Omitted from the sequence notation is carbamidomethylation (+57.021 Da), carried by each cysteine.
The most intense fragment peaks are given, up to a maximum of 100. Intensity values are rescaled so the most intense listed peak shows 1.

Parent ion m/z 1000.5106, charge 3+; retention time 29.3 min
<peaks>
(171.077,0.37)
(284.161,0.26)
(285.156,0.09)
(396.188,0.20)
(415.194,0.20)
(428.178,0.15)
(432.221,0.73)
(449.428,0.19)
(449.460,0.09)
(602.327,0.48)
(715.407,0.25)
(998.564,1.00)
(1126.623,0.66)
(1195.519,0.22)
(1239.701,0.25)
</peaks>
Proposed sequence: GPSGEP(ox)GTAGPP(ox)GTP(ox)GPQGLLGAP(ox)GILGLP(ox)GSR (30%)
Neutral mass: 2998.510 Da
Fragment matches: y10 (998.564); y4 (432.221); y12 (1126.623); y6 (602.327); P(ox)G internal (171.077); P(ox)GI internal (284.161); y7 (715.407); y13 (1239.701); b14 (1195.519); y4-17 (415.194); P(ox)GPQ internal (396.188); b5 (428.178)

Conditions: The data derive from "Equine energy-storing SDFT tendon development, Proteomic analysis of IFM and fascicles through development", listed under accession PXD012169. The origin of the sample is Equus caballus. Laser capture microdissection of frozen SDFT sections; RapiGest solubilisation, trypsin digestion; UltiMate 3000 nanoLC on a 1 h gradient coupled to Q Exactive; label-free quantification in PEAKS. Experimental condition: material: superficial digital flexor tendon fascicles; time: foetus (6-9 months gestation). Digestion was done with trypsin. Acquisition was done on Q Exactive.